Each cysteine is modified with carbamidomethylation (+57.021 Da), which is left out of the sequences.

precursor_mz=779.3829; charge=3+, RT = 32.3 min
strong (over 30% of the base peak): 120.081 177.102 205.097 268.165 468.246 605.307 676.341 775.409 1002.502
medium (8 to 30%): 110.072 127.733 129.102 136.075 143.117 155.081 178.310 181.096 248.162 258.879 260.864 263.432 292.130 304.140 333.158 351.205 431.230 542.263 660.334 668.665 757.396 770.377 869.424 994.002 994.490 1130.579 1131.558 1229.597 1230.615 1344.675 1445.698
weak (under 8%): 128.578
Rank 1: GFQPGLYQTNGGGANVVAHGYTK, 0.90
PTMs: none; Calculated mass: 2335.1345 Da; Bonds covered: 10 of 22; Source protein: Probable aquaporin PIP1-5 (PIP1-5, Q8LAA6); Species: Arabidopsis thaliana; Observed mass: 2335.127 Da
What each peak is: a2 = 177.102 | y20++ = 1002.502 | y6 = 676.341 | y5 = 605.307 | y7 = 775.409 | y4 = 468.246 | int. PGL = 268.165 | b2 = 205.097 | immonium F = 120.081 | y13 = 1230.615 | y15 = 1445.698 | int. PG = 155.081 | immonium Y = 136.075 | y2 = 248.162 | y22-NH3++ = 1131.558 | y14 = 1344.675 | y7-H2O = 757.396 | y20-NH3++ = 994.002 | int. YQ = 292.130 | b3 = 333.158 | int. PGLY = 431.230 | int. PGLYQT = 660.334 | immonium H = 110.072 | y1-H2O = 129.102

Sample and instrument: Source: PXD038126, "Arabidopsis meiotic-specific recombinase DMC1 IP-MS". Biological source: Arabidopsis thaliana. Recorded for this sample: treatment: anti-FLAG immunoprecipitation. Protein cleavage by trypsin. Fragment spectra were generated by HCD and measured on Orbitrap Fusion Lumos.